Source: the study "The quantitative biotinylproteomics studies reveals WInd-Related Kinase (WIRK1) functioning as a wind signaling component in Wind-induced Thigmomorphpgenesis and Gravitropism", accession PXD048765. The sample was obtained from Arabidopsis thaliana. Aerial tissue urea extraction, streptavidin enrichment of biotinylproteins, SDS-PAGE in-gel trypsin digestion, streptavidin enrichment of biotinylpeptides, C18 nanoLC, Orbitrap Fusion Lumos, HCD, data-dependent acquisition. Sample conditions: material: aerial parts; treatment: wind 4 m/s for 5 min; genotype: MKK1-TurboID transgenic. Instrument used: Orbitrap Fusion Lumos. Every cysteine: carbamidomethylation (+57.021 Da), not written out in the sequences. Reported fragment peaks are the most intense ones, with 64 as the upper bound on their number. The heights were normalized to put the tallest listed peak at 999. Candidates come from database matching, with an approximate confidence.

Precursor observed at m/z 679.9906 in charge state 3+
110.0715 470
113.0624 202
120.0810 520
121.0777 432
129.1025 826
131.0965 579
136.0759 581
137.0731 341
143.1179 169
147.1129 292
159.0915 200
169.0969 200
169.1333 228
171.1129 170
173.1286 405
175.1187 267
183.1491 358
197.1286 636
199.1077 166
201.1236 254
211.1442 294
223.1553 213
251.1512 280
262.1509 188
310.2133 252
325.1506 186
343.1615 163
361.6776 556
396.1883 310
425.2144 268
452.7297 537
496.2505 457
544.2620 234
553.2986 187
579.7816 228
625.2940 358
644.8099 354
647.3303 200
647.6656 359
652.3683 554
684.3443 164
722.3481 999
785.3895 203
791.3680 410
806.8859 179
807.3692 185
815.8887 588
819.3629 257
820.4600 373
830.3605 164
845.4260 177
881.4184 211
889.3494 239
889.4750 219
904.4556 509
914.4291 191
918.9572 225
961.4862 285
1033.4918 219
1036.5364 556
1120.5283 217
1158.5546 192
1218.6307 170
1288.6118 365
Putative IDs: {"VPLPSSAPASELS(+79.97)PEAYSR": 0.99}
Formula: C86H137N22O33P | Precursor mass error: +2.1 ppm | Explained intensity: 59% | Backbone bonds with an ion: 12 of 18 | Source protein: DEAD-box ATP-dependent RNA helicase 14 (RH14, Q8H136) | Species: Arabidopsis thaliana | Measured neutral mass: 2036.950 Da | Order not shown by the fragments: V1-P2, P4-A7, P8-A9, S10-E11
Matched peaks: {"imm Y": 136.0759, "internal AP": 169.0969, "a2": 169.1333, "y1": 175.1187, "internal PL-CO": 183.1491, "b2": 197.1286, "internal PL": 211.1442, "y2": 262.1509, "b3": 310.2133, "internal PSSA": 343.1615, "y6^2": 361.6776, "y7-H3PO4^2": 396.1883, "y3": 425.2144, "y8-H3PO4^2": 452.7297, "y4": 496.2505, "internal PLPSSA": 553.2986, "y5": 625.2940, "y12-H3PO4^2": 644.8099, "p-H3PO4^3": 647.3303, "p-H3PO4^3 M+1": 647.6656, "b7": 652.3683, "y6": 722.3481, "y7-H3PO4": 791.3680, "y16-H3PO4^2": 815.8887, "b9": 820.4600, "y7": 889.3494, "b10-H2O": 889.4750, "y8-H3PO4": 904.4556, "y9-H3PO4": 1033.4918, "b11": 1036.5364, "y10-H3PO4": 1120.5283, "b13-H3PO4": 1218.6307, "y12-H3PO4": 1288.6118}